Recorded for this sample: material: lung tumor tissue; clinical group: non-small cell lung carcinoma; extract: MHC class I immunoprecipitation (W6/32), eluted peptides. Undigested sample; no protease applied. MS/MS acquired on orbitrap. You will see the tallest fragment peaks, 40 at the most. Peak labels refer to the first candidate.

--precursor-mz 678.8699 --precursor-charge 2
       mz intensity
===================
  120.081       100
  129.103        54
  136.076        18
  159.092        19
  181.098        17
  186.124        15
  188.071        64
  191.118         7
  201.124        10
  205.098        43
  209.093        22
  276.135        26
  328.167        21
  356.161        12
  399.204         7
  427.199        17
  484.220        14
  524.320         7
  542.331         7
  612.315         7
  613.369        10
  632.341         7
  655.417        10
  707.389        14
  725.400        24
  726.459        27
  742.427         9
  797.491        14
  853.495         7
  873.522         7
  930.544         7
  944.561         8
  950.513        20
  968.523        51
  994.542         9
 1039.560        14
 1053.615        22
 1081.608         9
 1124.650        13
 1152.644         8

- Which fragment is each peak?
  205.098 y(1) +W, 276.135 y(2) +A, 632.341 y(5) +KDI, 873.522 y(7) +KI, 930.544 y(8) +G, 209.093 b(2) +(-17.03)-QP, 356.161 b(3) +F, 427.199 b(4) +A, 484.220 b(5) +G, 612.315 b(6) +K, 725.400 b(7) +I, 853.495 b(8) +K, 968.523 b(9) +D, 1081.608 b(10) +I, 1152.644 b(11) +A, 707.389 b(7)-18, 950.513 b(9)-18, 181.098 a(2), 328.167 a(3), 399.204 a(4), 1053.615 a(10), 1124.650 a(11), 186.124 GK internal, 120.081 immonium F, 159.092 immonium W

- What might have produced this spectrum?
  - (-17.03)-QPFAGKIKDIAW (0.99)

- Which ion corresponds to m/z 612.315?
  Peak m/z 612.315 -> b(6): the first 6 residues (QPFAGK), charge 1+.